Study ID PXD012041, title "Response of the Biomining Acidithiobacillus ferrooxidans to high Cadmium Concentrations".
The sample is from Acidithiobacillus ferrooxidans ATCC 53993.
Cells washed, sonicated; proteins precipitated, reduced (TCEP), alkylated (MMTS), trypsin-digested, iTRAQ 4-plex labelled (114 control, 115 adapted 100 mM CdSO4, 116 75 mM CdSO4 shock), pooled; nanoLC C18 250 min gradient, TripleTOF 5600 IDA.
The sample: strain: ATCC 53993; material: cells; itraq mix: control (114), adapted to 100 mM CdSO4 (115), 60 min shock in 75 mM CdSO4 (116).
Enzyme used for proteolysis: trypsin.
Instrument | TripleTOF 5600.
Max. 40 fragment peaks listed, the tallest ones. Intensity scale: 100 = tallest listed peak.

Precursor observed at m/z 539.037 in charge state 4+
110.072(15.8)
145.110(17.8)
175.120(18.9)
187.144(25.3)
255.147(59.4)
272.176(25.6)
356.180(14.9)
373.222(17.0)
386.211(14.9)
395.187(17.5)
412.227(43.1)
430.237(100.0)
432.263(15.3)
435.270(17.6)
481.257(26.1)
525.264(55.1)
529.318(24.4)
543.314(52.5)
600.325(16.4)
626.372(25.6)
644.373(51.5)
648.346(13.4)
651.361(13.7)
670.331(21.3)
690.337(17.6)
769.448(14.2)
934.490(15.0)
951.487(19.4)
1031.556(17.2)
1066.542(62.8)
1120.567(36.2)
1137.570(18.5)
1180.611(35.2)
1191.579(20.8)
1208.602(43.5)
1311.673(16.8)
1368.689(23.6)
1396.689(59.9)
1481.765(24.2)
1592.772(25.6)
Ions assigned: 175.120 y1+ +R | 272.176 y2+ +P | 373.222 y3+ +T | 430.237 y4+ +G | 543.314 y5+ +L | 644.373 y6+ +T | 529.318 b3+ +[+144.1021]-IRD | 1066.542 b7+ | 356.180 b7+++ | 1137.570 b8+ +A | 1208.602 b9+ +A | 670.331 b10++ +M | 1396.689 b11+ +G | 255.147 y2-NH3+ | 412.227 y4-H2O+ | 626.372 y6-H2O+ | 934.490 b6-NH3+ | 525.264 b7-NH3++ | 1120.567 b8-NH3+ | 1191.579 b9-NH3+ | 690.337 b11-NH3++ | 1592.772 b13-H2O+ | 1368.689 a11+ | 110.072 imm. H
Suggested sequence: [+144.1021]-IRDREHDAAMGITLGTPR (secure, 99%)
Modifications: an iTRAQ 4-plex tag on the N-terminus
Theoretical neutral mass: 2152.1293 Da
Intensity explained: 74%
Backbone bonds with an ion: 12 of 17
Neutral mass: 2152.119 Da